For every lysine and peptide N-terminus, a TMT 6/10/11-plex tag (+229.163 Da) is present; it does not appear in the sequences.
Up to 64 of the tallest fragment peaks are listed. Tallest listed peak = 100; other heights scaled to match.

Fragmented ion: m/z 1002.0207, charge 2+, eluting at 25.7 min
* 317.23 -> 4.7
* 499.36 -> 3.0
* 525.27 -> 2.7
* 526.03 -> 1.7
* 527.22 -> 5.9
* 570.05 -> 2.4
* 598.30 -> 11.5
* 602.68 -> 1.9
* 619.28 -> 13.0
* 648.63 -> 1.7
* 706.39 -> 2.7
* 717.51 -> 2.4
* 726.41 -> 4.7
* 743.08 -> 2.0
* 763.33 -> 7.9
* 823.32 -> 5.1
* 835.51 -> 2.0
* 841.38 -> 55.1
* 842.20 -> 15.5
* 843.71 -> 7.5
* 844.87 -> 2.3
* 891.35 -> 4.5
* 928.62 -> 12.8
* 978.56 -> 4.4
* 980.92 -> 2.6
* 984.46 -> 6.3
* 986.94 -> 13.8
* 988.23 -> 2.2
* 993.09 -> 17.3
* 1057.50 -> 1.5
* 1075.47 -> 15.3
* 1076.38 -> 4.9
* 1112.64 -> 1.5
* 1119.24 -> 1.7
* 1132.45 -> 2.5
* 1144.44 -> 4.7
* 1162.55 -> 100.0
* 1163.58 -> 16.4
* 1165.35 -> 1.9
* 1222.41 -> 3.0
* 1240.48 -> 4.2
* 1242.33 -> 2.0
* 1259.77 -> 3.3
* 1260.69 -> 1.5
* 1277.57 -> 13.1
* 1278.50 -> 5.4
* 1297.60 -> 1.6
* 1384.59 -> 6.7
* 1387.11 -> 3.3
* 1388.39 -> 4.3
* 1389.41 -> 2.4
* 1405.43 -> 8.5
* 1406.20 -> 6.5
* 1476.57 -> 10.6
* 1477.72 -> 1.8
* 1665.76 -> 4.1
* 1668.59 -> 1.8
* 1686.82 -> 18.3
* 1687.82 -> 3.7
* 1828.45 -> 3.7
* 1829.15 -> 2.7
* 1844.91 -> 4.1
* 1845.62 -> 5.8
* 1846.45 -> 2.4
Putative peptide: SPLAQDSPSQGSPALYR (secure)
Modifications: only the fixed ones
Molecular formula: C84[13C]4H140N23[15N]O29
Precursor error: -2.7 ppm
Cleavages seen: 12 of 16
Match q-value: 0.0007
Source protein: Cell division cycle-associated protein 2 (CDCA2, Q69YH5)
Protein positions: 120-136
Observed mass: 2002.027 Da
Ion assignments:
ion	m/z
y5	619.28
y6	706.39
y7	763.33
y8	891.35
y9	978.56
y10	1075.47
y11	1162.55
y12	1277.57
y13	1405.43
y14	1476.57
y16	1686.82
b1	317.23
b3	527.22
b4	598.30
b5	726.41
b6	841.38
b10	1240.48
b11	1297.60
b12	1384.59
b15	1665.76
y10-H2O	1057.50
y11-H2O	1144.44
b6-H2O	823.32
b10-H2O	1222.41
a3	499.36
precursor-H2O++	993.09
b6 isotope	842.20
y10 isotope	1076.38
y11 isotope	1163.58
y12 isotope	1278.50
y14 isotope	1477.72
y16 isotope	1687.82

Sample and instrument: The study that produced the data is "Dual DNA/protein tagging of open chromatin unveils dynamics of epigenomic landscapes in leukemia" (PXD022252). The sample comes from Homo sapiens. The study introduces iDAPT, a combined transposase/peroxidase method that tags DNA and proteins at accessible chromatin, and uses iDAPT-MS to identify proteins bound to open chromatin. It was applied to human leukemia cell lines, including granulocytic differentiation of acute promyelocytic leukemia cells. Conditions are multiplexed by TMT labelling within each run. Sample conditions: material: nuclear lysate; extract: streptavidin enrichment of biotin-tagged chromatin proteins. Digestion protease: trypsin. Instrument used: LTQ Orbitrap. Fragmentation used: CID. MS2 resolution: low (0.5 m/z tolerance).